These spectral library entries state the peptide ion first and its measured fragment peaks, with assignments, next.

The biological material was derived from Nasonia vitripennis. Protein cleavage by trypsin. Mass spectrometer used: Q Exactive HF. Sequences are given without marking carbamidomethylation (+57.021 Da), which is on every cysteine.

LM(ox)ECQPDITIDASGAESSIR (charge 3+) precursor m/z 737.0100
159.091|16
173.091|8
175.118|15 y(1)
201.122|10
213.086|10
215.139|11
228.134|12
253.096|32
330.164|9 internal DIT
334.119|28
442.276|45
446.221|9
462.178|9
462.264|8 y(4)
555.356|11
574.192|13
591.218|15
662.341|11 y(6)
678.255|25 b(5)
719.369|35 y(7)
728.341|10
745.378|13
806.395|32 y(8)
846.431|37
877.444|19 y(9)
882.503|100
883.519|34
883.891|11
890.322|15 b(7)
945.498|21
992.463|40 y(10)
1003.421|10 b(8)
1011.541|17
1086.450|8 b(9)-H2O
1099.653|11
1105.526|10 y(11)
1122.567|8
1139.605|36
1188.599|15 y(12)-H2O
1206.577|11 y(12)
Confidence: 99%

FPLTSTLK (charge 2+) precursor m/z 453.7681
70.066|63 Imm-P
72.082|2
84.081|8 Imm-K-NH3
86.097|26 Imm-L/I
110.071|1
120.081|100 Imm-F
126.056|1
129.102|17 y(1)-H2O
130.086|9 y(1)-NH3
136.076|4
147.113|20 y(1)
175.119|2
183.149|25 internal PL-CO
187.144|1 internal LT-CO
211.144|18 internal PL
215.139|2 internal LT
215.927|1
217.133|27 a(2)
223.107|1
245.128|15 b(2)
260.196|7 y(2)
272.122|2
294.178|2
312.192|4 internal PLT
358.215|1 b(3)
361.242|5 y(3)
371.228|13 y(7)-H2O^2
380.233|97 y(7)^2
385.205|6
403.214|1
448.276|10 y(4)
482.256|4
500.266|1
516.306|1
549.324|46 y(5)
577.333|2
595.343|2
644.398|1 y(6)-H2O
662.407|44 y(6)
759.459|18 y(7)
Confidence: 99%

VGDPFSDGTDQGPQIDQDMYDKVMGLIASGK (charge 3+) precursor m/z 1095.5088
245.128|46 internal PF
272.124|44 b(3)
291.165|61 y(3)
332.159|37 internal PFS
362.202|97 y(4)
447.185|69 internal DPFS
469.304|35
475.286|60 y(5)
516.244|61 b(5)
603.275|36 b(6)
645.394|61 y(7)
718.299|57 b(7)
720.283|48
776.438|64 y(8)
875.507|42 y(9)
885.918|43 y(16)^2
886.910|34
999.455|61
1003.598|40 y(10)
1005.136|86 y(28)^3
1055.020|75 y(19)^2
1083.532|100 y(20)^2
1118.622|37 y(11)
1124.523|31
1139.050|73 y(21)-NH3^2
1140.523|37
1147.544|30 y(21)^2
1205.084|40 y(22)^2
1205.567|50
1255.566|48
1284.118|74 y(24)^2
1341.618|41 y(25)^2
1385.143|83 y(26)^2
1386.120|80
1412.721|33 y(13)
1497.660|55 b(28)^2
1507.682|33
1610.747|36
1770.865|45 y(16)
1771.823|45
Confidence: 99%